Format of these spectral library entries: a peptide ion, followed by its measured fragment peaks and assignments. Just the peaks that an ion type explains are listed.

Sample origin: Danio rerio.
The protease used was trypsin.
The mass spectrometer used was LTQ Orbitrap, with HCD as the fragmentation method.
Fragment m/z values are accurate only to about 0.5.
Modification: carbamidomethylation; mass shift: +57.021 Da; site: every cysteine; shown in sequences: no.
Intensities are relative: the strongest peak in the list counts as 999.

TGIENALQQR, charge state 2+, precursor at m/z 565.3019
159.01	153	b_2+
175.22	117	y_1+
272.24	203	b_3+
303.15	141	y_2+
401.25	126	b_4+
431.28	323	y_3+
544.32	446	y_4+
556.44	269	parent-H2O++
615.31	291	y_5+
616.19	76	y_5+ iso1
729.34	633	y_6+
730.31	219	y_6+ iso1
840.52	78	y_7-H2O+
841.40	105	y_7-NH3+
858.37	999	y_7+
859.40	322	y_7+ iso1
971.48	99	y_8+
972.58	40	y_8+ iso1
Confidence: 99%

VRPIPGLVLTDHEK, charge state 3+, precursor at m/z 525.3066
129.07	151	y_1-H2O+ or b_2++
239.20	291	b_2-NH3+
311.04	155	b_6++
336.10	123	b_3-NH3+
367.33	155	b_7++
413.17	417	y_3+
466.23	366	b_4+
467.22	135	b_4+ iso1
528.23	83	y_4+
620.36	809	b_6+
621.27	245	b_6+ iso1
629.38	494	y_5+
705.36	708	b_13-H2O++
733.57	999	b_7+
734.48	166	b_7+ iso1
742.27	335	y_6+
743.36	122	y_6+ iso1
832.69	165	b_8+
841.41	194	y_7+
1011.62	54	y_9+
1161.84	64	b_11+
Confidence: 99%

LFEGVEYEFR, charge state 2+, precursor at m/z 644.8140
175.15	139	y_1+
233.16	672	a_2+
261.20	359	b_2+
322.25	131	y_2+
447.23	66	b_4+
451.19	93	y_3+
514.65	71	y_8++
614.36	274	y_4+
615.31	67	y_4+ iso1
725.24	78	y_5-H2O+
743.27	382	y_5+
744.27	90	y_5+ iso1
842.37	145	y_6+
843.47	72	y_6+ iso1
899.40	656	y_7+
900.39	227	y_7+ iso1
1010.49	108	y_8-H2O+
1028.40	999	y_8+
1029.41	366	y_8+ iso1
1175.59	146	y_9+
1176.54	42	y_9+ iso1
Confidence: 99%

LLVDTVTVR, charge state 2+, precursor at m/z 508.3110
175.08	96	y_1+
199.17	671	a_2+
227.21	427	b_2+
326.12	40	b_3+
474.41	63	y_4+
498.97	104	parent-H2O++
575.44	349	y_5+
690.36	474	y_6+
691.30	172	y_6+ iso1
771.43	52	y_7-H2O+
789.42	999	y_7+
790.39	466	y_7+ iso1
902.49	102	y_8+
Confidence: 99%

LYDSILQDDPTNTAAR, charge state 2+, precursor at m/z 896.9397
136.21	97	immonium Y
175.13	131	y_1+
249.25	150	a_2+
277.29	77	b_2+
317.15	84	y_3+
392.16	149	b_3+
461.30	321	b_4-H2O+
592.30	149	b_5+
601.26	139	y_11++
730.39	795	y_7+
731.41	270	y_7+ iso1
845.40	360	y_8+
960.48	348	y_9+
961.35	260	y_9+ iso1
1088.53	696	y_10+
1089.53	204	y_10+ iso1
1201.62	999	y_11+
1202.57	178	y_11+ iso1
1314.62	86	y_12+
1516.75	137	y_14+
1517.67	84	y_14+ iso1
Confidence: 99%